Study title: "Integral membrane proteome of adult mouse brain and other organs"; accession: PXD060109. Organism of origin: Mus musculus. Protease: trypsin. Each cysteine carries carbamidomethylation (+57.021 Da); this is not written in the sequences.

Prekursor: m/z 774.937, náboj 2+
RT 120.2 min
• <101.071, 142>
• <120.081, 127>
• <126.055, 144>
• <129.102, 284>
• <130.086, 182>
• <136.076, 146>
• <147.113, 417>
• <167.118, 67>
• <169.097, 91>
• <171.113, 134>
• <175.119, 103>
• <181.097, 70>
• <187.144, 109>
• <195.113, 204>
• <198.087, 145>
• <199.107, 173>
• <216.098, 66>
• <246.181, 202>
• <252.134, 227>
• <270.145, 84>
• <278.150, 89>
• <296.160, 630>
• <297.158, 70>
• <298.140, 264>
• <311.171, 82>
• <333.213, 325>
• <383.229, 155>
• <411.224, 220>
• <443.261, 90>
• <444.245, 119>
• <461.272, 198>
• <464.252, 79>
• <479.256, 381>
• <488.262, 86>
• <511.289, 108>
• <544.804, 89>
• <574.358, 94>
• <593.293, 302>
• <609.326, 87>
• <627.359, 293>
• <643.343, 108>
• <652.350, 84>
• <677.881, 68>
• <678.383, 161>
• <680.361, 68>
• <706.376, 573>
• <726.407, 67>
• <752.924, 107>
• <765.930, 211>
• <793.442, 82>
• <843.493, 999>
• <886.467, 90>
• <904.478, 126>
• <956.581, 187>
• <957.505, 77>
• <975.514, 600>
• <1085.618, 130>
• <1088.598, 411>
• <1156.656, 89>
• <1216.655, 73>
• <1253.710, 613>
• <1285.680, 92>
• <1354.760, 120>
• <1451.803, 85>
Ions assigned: [(147.113, "y1"), (246.181, "y2"), (333.213, "y3"), (461.272, "y4"), (574.358, "y5"), (843.493, "y8"), (956.581, "y9"), (1085.618, "y10"), (1156.656, "y11"), (1253.710, "y12"), (627.359, "y12++"), (1354.760, "y13"), (677.881, "y13++"), (1451.803, "y14"), (726.407, "y14++"), (195.113, "b2"), (296.160, "b3"), (464.252, "b5"), (593.293, "b6"), (706.376, "b7"), (904.478, "b9"), (975.514, "b10"), (1088.598, "b11"), (1216.655, "b12"), (129.102, "y1-H2O"), (130.086, "y1-NH3"), (443.261, "y4-H2O"), (444.245, "y4-NH3"), (278.150, "b3-H2O"), (886.467, "b9-H2O"), (957.505, "b10-H2O"), (1285.680, "b13-H2O"), (167.118, "a2"), (678.383, "a7"), (765.930, "precursor-H2O++"), (169.097, "int(PA)"), (171.113, "int(PT-CO)"), (181.097, "int(PT-H2O)"), (198.087, "int(QS-H2O)"), (199.107, "int(PT)"), (216.098, "int(QS)"), (252.134, "int(TPA-H2O)"), (270.145, "int(TPA)"), (298.140, "int(PAE)"), (383.229, "int(IPTA)"), (411.224, "int(PAEI)"), (511.289, "int(PTAIQ)"), (609.326, "int(PTPAEI)"), (101.071, "immonium Q")]
Peptide: PPTPAEIPTAIQSVK, 99%
Modifications: none | Share of listed intensity explained: 85% | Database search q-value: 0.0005 | Source protein: ATP synthase F(0) complex subunit g, mitochondrial (Atp5mg, Q9CPQ8) | Position in protein: 40-54 | Order not shown by the fragments: P8-T9